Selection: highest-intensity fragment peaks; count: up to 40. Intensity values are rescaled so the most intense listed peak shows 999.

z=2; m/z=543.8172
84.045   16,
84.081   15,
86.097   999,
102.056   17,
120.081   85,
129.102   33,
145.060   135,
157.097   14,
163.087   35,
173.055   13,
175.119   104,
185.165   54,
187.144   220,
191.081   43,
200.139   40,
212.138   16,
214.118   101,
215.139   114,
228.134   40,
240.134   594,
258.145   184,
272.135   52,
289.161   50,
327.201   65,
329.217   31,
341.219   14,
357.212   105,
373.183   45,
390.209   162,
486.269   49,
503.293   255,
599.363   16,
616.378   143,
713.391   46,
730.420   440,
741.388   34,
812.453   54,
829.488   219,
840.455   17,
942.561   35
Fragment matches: 175.119 is y1 +R, 289.161 is y2 +N, 390.209 is y3 +T, 503.293 is y4 +L, 616.378 is y5 +I, 730.420 is y6 +N, 829.488 is y7 +V, 145.060 is b1 +[+43.0058]-T, 258.145 is b2 +I, 357.212 is b3 +V, 272.135 is y2-NH3, 373.183 is y3-NH3, 486.269 is y4-NH3, 713.391 is y6-NH3, 240.134 is b2-H2O, 329.217 is a3, 187.144 is LT-CO internal, 200.139 is NI-CO internal, 214.118 is VN internal, 215.139 is LT internal, 228.134 is NI internal, 327.201 is IVN internal, 341.219 is NIL internal, 86.097 is imm(L/I)
Sequence: [+43.0058]-TIVNILTNR [firm]
Explained intensity: 89%
Precursor neutral mass: 1085.620 Da
Order not shown by the fragments: none

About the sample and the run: In terms of species, the sample is from Homo sapiens. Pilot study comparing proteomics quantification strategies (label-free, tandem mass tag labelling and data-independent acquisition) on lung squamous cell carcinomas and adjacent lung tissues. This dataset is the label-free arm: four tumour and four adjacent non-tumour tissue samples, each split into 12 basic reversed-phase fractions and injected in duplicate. Conditions of this sample: material: lung tissue; clinical group: lung squamous cell carcinoma tumor; method: label-free LC-MS/MS, Q Exactive, basic reversed-phase fractionation; fraction: bRPLC fraction 10. For these spectra the fragmentation method was HCD.